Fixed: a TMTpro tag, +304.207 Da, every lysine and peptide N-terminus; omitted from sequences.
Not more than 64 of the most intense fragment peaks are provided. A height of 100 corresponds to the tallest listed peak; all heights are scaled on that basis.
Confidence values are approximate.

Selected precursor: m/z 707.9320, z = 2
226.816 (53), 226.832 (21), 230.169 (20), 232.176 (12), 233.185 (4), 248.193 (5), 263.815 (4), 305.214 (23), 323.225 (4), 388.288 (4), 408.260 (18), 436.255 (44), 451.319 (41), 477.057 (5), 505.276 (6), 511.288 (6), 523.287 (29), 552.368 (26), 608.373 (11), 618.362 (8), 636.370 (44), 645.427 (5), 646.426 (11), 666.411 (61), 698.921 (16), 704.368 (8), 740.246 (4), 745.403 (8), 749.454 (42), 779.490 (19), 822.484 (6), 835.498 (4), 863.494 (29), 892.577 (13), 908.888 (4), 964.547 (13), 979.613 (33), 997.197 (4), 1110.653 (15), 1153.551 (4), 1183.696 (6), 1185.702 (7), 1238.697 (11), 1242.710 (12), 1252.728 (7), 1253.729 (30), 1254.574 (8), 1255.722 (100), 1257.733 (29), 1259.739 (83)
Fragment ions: 451.319 (y1); 552.368 (y2); 666.411 (y3); 779.490 (y4); 892.577 (y5); 979.613 (y6); 436.255 (b1); 523.287 (b2); 636.370 (b3); 749.454 (b4); 863.494 (b5); 964.547 (b6); 505.276 (b2-H2O); 618.362 (b3-H2O); 408.260 (a1); 608.373 (a3); 835.498 (a5); 698.921 (p-H2O²⁺); 305.214 (cleaved tag)
Ranking:
1. MSLINTK (confidence 0.99)
Calculated mass: 1413.8511 Da
Precursor error: -1.1 ppm
Explained intensity: 49%
Bond coverage: 6 of 6
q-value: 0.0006
Precursor neutral mass: 1413.849 Da
Stretches of unproven order: none

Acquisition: The peptides come from proteins digested with trypsin. Instrument: Orbitrap Fusion Lumos.